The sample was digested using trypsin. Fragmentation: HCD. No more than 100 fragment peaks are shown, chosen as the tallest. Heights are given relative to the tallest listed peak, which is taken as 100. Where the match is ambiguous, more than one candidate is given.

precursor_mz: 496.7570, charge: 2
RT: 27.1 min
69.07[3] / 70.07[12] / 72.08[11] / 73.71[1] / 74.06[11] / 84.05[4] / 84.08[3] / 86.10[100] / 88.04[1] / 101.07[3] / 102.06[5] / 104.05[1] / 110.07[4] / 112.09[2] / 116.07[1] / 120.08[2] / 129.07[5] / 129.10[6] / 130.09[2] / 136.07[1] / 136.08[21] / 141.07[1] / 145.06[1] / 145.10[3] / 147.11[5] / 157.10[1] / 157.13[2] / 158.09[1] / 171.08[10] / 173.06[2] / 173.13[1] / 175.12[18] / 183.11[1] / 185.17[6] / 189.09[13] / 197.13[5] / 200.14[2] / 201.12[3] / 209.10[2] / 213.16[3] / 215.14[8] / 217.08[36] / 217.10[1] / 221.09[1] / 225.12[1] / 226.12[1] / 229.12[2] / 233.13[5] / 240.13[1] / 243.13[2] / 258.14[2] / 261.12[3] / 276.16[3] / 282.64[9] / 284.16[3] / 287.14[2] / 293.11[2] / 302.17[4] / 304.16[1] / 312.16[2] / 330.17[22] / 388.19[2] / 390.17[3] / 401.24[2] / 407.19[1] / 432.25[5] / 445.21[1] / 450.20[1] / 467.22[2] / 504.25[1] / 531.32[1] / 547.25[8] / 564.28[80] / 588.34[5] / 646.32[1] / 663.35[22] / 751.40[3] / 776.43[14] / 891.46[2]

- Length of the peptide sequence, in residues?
  The peptide is 8 residues long.

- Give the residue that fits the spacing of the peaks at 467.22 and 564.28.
  Taking the difference yields 97.06, in agreement with proline (P), residue mass 97.05.

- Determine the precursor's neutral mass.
  991.499 Da [(m/z − 1.00728) × 2].

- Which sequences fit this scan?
  TDIVPYER
Confidence: confident, 99%

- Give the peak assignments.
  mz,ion
70.07,Imm-P
72.08,Imm-V
74.06,a1
84.05,Imm-E-H2O
86.10,Imm-L/I
88.04,Imm-D
102.06,Imm-E
112.09,Imm-R-NH3
136.08,Imm-Y
158.09,y1-NH3
175.12,y1
185.17,internal IV-CO
189.09,a2
197.13,internal VP
201.12,internal DI-CO
213.16,internal IV
217.08,b2
229.12,internal DI
233.13,internal PY-CO
261.12,internal PY
282.64,y4++
287.14,y2-NH3
293.11,internal YE
302.17,a3
304.16,y2
312.16,b3-H2O
330.17,b3
390.17,internal PYE
450.20,y3-NH3
467.22,y3
547.25,y4-NH3
564.28,y4
646.32,y5-NH3
663.35,y5
776.43,y6
891.46,y7

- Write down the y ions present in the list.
  y1, y2, y3, y4, y5, y6 and y7.

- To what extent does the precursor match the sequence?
  Taking 496.7560 as the calculated m/z, the error equals +2.0 ppm.

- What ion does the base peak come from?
  You are looking at Imm-L/I at m/z 86.10, which corresponds to the immonium ion of leucine or isoleucine.